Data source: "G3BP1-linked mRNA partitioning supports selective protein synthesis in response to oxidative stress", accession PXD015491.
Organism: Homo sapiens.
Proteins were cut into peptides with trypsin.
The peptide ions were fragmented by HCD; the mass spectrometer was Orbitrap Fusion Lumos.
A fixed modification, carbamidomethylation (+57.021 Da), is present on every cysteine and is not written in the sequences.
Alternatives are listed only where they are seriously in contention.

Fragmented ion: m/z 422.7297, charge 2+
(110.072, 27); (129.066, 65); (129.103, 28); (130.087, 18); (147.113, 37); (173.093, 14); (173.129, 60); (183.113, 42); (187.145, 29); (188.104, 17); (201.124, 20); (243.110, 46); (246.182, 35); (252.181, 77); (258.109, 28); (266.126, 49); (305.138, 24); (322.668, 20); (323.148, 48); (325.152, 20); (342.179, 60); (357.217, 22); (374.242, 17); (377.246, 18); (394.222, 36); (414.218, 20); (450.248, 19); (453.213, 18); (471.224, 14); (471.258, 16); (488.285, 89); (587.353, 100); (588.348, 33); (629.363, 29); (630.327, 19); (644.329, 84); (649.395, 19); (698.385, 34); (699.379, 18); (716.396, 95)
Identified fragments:
b2 129.066
y1-H2O 129.103
y1-NH3 130.087
y1 147.113
int. NQ 243.110
y2 246.182
b3 258.109
int. VNQ 342.179
y3-NH3 357.217
y3 374.242
y7^2 394.222
precursor-NH3^2 414.218
b5-H2O 453.213
b5 471.224
y4-NH3 471.258
y4 488.285
y5 587.353
y6-H2O 698.385
y6 716.396
Leading candidate: GAEVNQVK
Match probability: 99%
Modifications: none
Molecular formula: C35H61N11O13
Precursor error: -0.2 ppm
From protein: Unconventional myosin-Ib (MYO1B, O43795)
Protein positions: 132-139
Species: Homo sapiens
Observed mass: 843.445 Da